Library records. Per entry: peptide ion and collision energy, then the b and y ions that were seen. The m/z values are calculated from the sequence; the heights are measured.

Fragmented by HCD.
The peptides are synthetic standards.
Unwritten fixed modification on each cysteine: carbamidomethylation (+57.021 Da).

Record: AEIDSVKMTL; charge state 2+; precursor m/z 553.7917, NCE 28
132.102  28 = y1; 201.087  100 = b2; 233.150  17 = y2; 314.171  15 = b3; 364.190  3 = y3
397.210  5 = y7(2+); 429.198  6 = b4; 453.752  9 = y8(2+); 492.285  26 = y4; 516.230  2 = b5
591.353  14 = y5; 615.298  5 = b6; 678.385  39 = y6; 793.412  78 = y7; 874.434  17 = b8
906.496  61 = y8; 975.482  22 = b9; 1035.539  2 = y9

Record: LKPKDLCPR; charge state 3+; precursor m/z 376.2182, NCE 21
242.186  5 = b2; 272.172  2 = y2; 394.708  4 = y6(2+); 432.202  2 = y3; 443.234  100 = y7(2+)
507.282  6 = y8(2+); 545.286  2 = y4; 660.313  8 = y5; 788.408  2 = y6

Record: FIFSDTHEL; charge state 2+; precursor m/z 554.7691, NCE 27
132.102  2 = y1; 261.160  32 = b2; 398.203  7 = y3; 408.228  2 = b3; 424.693  6 = y7(2+)
481.235  2 = y8(2+); 499.251  7 = y4; 614.278  6 = y5; 701.310  21 = y6; 848.394  100 = b7
961.463  5 = y8

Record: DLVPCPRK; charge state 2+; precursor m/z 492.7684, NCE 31
147.113  3 = y1; 229.118  44 = b2; 328.187  4 = b3; 329.179  28 = y5(2+); 378.713  6 = y6(2+)
400.267  6 = y3; 560.297  4 = y4; 657.350  100 = y5; 756.419  7 = y6

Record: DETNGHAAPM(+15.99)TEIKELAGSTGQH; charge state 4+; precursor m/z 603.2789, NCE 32
156.077  100 = y1; 245.077  39 = b2; 265.122  3 = y5(2+); 284.135  4 = y2; 341.157  12 = y3
398.665  4 = b8(2+); 442.204  9 = y4; 447.191  5 = b9(2+); 514.262  7 = y10(2+); 529.237  8 = y5
538.931  13 = y15(3+); 570.804  9 = y11(2+); 586.258  38 = y6; 631.976  4 = y18(3+); 635.325  3 = y12(2+)
650.983  4 = y19(3+); 657.295  27 = y7; 685.849  10 = y13(2+); 688.997  6 = y20(3+); 722.680  25 = y21(3+)
725.285  6 = b7; 759.367  8 = y14(2+); 770.379  11 = y8; 796.322  21 = b8; 807.893  11 = y15(2+)
820.865  4 = b15(2+); 843.412  7 = y16(2+); 878.930  5 = y17(2+); 899.422  9 = y9; 1027.517  4 = y10

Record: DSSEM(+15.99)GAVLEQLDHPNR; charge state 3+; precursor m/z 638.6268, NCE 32
175.119  14 = y1; 203.066  27 = b2; 262.140  6 = y4(2+); 386.215  71 = y3; 419.141  5 = b4
440.225  13 = y7(2+); 504.746  15 = y8(2+); 523.274  68 = y4; 561.289  59 = y9(2+); 610.823  52 = y10(2+)
638.300  78 = y5; 646.341  19 = y11(2+); 674.852  100 = y12(2+); 748.370  55 = y13(2+); 751.385  26 = y6
812.891  13 = y14(2+); 856.407  18 = y15(2+); 879.443  31 = y7; 1008.486  41 = y8; 1121.570  32 = y9
1220.638  11 = y10

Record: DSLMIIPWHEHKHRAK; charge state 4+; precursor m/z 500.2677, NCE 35
147.113  23 = y1; 203.066  16 = b2; 316.150  8 = b3; 348.193  1 = y8(3+); 374.251  4 = y3
388.736  3 = y6(2+); 442.571  31 = y10(3+); 447.191  4 = b4; 453.257  3 = y7(2+); 480.265  7 = y11(3+)
511.310  11 = y4; 521.786  22 = y8(2+); 542.273  2 = b13(3+); 561.640  1 = y13(3+); 614.826  13 = y9(2+)
639.405  3 = y5; 663.352  100 = y10(2+); 719.894  20 = y11(2+); 776.436  14 = y12(2+); 841.957  3 = y13(2+)
905.506  3 = y7; 1042.565  3 = y8

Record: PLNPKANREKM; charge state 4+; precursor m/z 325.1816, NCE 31
150.058  30 = y1; 211.144  47 = b2; 275.671  2 = b5(2+); 278.153  13 = y2; 297.843  6 = b8(3+)
311.190  2 = b6(2+); 325.187  76 = b3; 339.174  3 = y5(2+); 340.858  8 = b9(3+); 363.194  5 = y9(3+)
374.692  31 = y6(2+); 383.556  5 = b10(3+); 400.889  4 = y10(3+); 422.240  24 = b4; 438.740  40 = y7(2+)
487.266  100 = y8(2+); 510.783  2 = b9(2+); 544.287  14 = y9(2+); 563.297  4 = y4; 677.340  16 = y5
748.377  63 = y6; 876.472  18 = y7